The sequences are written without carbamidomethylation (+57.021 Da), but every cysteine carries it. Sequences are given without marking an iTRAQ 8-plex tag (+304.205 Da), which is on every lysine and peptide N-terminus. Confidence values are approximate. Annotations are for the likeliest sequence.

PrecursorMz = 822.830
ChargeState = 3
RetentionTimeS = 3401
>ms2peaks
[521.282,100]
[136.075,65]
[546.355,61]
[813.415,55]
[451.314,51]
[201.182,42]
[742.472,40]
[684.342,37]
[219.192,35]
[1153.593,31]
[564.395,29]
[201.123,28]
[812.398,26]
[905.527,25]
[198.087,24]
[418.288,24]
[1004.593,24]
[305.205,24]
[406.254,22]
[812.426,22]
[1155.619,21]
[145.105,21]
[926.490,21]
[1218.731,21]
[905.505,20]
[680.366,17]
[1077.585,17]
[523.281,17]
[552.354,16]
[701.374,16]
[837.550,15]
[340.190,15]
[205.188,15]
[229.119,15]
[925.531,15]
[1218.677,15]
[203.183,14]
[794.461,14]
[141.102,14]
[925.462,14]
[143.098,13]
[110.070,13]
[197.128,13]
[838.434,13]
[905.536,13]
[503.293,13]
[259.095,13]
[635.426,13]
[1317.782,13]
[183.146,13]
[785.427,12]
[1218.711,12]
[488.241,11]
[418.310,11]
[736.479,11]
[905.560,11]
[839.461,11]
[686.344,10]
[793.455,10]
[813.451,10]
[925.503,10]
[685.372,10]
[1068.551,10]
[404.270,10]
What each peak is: y1 at 451.31 | y2 at 564.40 | y3 at 635.43 | y4 at 736.48 | y5 at 837.55 | b1 at 418.29 | b2 at 546.36 | b4 at 742.47 | b5 at 905.54 | b6 at 1004.59 | b8 at 1218.71 | b9 at 1317.78 | imm. Y at 136.08
Proposed sequence: IQPVYVVDVAGALTTALK (prob. 0.99)
Formula: C100[13C]14H192N26[15N]2O31 | Theoretical neutral mass: 2465.4719 Da | Intensity explained: 27% | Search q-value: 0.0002 | From protein: NAD-dependent epimerase/dehydratase domain-containing protein (Ahy_B02g058827, A0A445AFH3) | Taxon: Arachis hypogaea | Observed mass: 2465.468 Da | Order not shown by the fragments: P3-V4, V7-D8, A10-L13

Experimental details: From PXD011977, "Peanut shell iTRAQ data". Sample species: Arachis hypogaea. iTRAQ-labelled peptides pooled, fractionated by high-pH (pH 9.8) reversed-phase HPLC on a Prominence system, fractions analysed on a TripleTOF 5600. Experimental condition: run type: fraction series; material: shell; extract: high-pH reversed-phase peptide fraction; itraq channels: mixed treatment conditions. Digested with trypsin. Acquisition was done on TripleTOF 5600.